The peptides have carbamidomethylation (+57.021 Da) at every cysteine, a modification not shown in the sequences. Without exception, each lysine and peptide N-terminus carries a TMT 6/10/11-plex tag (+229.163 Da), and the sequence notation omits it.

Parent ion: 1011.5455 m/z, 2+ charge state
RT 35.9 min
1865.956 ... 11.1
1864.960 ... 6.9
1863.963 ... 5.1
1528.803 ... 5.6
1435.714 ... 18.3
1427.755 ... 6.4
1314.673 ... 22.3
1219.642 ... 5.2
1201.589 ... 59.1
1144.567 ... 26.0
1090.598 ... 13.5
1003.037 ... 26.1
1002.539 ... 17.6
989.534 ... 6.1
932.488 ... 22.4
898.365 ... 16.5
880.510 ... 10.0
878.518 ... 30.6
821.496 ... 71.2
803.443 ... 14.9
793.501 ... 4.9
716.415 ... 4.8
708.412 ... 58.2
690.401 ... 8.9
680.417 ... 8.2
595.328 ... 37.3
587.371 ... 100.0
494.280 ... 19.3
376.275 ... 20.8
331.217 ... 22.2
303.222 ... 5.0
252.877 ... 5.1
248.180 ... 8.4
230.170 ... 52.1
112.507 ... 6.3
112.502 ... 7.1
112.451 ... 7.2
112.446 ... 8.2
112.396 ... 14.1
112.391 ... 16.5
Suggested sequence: TYTLLGPDESEPNK
Posterior probability: 0.99
Modifications: only the fixed ones | Formula: C84[13C]8H146N18[15N]2O30 | Calculated mass: 2021.0723 Da | Intensity explained: 84% | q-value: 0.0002 | Species: Oceanidesulfovibrio marinus | Stretches of unproven order: P7-D8, P12-N13
Fragment matches: whole tag (230.170) | a1+ (303.222) | b1+ (331.217) | y1+ (376.275) | b2+ (494.280) | y3+ (587.371) | b3+ (595.328) | a4+ (680.417) | b4-H2O+ (690.401) | b4+ (708.412) | y4+ (716.415) | a5+ (793.501) | y5+ (803.443) | b5+ (821.496) | b6+ (878.518) | y6+ (932.488) | precursor-H2O++ (1002.539) | precursor-NH3++ (1003.037) | b8+ (1090.598) | y8+ (1144.567) | y9+ (1201.589) | b9+ (1219.642) | y10+ (1314.673) | y11+ (1427.755) | b11+ (1435.714) | y12+ (1528.803)

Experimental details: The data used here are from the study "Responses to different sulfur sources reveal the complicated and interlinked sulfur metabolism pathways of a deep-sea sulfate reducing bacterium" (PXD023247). The sample was obtained from Oceanidesulfovibrio marinus. Digested with trypsin. Acquisition details: instrument Q Exactive Plus, fragmentation HCD.